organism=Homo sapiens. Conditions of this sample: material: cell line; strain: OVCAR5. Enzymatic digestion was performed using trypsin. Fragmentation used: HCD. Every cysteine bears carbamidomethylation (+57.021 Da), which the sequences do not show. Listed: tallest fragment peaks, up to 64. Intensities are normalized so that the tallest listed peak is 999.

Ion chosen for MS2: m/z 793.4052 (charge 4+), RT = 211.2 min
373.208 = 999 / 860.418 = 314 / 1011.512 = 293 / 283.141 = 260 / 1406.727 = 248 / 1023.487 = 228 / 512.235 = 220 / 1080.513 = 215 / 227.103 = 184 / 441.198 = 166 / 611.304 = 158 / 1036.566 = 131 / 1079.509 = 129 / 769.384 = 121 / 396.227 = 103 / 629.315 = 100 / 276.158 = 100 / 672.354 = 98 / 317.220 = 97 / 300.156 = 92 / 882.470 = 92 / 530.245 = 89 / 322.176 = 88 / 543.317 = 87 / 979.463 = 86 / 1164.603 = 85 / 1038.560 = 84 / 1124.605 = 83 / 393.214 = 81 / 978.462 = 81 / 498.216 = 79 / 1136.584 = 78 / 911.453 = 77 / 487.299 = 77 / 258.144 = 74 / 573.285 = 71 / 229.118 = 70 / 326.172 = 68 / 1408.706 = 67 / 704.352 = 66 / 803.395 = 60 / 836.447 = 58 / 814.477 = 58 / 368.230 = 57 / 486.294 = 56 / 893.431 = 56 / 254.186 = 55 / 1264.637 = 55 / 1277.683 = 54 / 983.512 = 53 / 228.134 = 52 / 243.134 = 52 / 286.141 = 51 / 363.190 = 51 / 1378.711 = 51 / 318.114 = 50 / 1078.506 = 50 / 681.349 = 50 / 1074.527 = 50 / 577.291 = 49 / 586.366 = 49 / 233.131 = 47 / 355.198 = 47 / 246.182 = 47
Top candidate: ETIDAVPNAIPGRTDIELEIYGMEGIPEK, fairly confident
Modified residues: none
Elemental formula: C139H224N34O48S
Theoretical neutral mass: 3169.5853 Da
Share of listed intensity explained: 57%
Backbone bonds with an ion: 13 of 28
From protein: BUB3-interacting and GLEBS motif-containing protein ZNF207 (ZNF207, O43670)
Residues: 60-88
Organism: Homo sapiens
Precursor neutral mass: 3169.592 Da
Peak identities:
227.103	internal PE
229.118	internal ID
243.134	internal IE
258.144	y_2-H2O
276.158	y_2
283.141	internal PNA
286.141	internal DAV
300.156	internal IDA
318.114	internal GME
326.172	b_3-H2O
355.198	y_3-H2O
373.208	y_3
396.227	internal PNAI
441.198	b_4-H2O
486.294	y_4
512.235	y_9 2+
530.245	b_5
543.317	y_5
611.304	b_6-H2O
629.315	b_6
672.354	y_6
681.349	y_12-NH3 2+
803.395	y_7
860.418	y_8
893.431	b_9-H2O
911.453	b_9
1023.487	y_9
1136.584	y_10
1378.711	y_12